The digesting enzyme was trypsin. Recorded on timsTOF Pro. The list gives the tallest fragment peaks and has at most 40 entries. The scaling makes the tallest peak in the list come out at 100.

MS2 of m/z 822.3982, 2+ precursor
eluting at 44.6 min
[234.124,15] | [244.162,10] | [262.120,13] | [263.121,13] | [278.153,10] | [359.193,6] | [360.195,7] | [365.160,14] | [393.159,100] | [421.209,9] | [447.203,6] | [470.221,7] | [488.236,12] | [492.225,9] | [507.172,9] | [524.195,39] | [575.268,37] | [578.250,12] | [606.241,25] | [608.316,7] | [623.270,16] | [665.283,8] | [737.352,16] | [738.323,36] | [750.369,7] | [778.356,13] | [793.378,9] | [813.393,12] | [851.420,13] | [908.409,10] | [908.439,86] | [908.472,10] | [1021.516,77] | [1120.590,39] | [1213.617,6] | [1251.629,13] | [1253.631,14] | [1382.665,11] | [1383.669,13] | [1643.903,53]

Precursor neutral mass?
With 1.00728 as the proton mass, (m/z − 1.00728) × 2 = 1642.782 Da.

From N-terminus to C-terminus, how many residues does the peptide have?
Length: 14 residues.

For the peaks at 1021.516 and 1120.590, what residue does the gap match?
The spacing comes out at 99.074. That corresponds to valine (V), residue mass 99.068.

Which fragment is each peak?
ion	m/z
y2+	244.16
y3+	359.19
y4+	488.24
y5+	575.27
y6+	738.32
y7+	851.42
y8+	908.44
y9+	1021.52
y10+	1120.59
y11+	1251.63
y12+	1382.67
b2+	262.12
b3+	393.16
b4+	524.20
b5+	623.27
b7+	793.38
y4-H2O+	470.22
b4-NH3+	507.17
b5-NH3+	606.24
a2+	234.12
a3+	365.16
prec-H2O++	813.39
internal-GLYS	421.21
y12+ M+1	1383.67

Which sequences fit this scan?
NFMMVIGLYSEDPK
Match confidence: 99%
Next best: n/a

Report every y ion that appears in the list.
y2, y3, y4, y5, y6, y7, y8, y9, y10, y11 and y12.

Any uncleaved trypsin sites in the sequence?
No, none.

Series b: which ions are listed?
b2, b3, b4, b5 and b7.

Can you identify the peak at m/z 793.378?
The peak at m/z 793.378 comes from b7+, that is, the first 7 residues (NFMMVIG), charge 1+.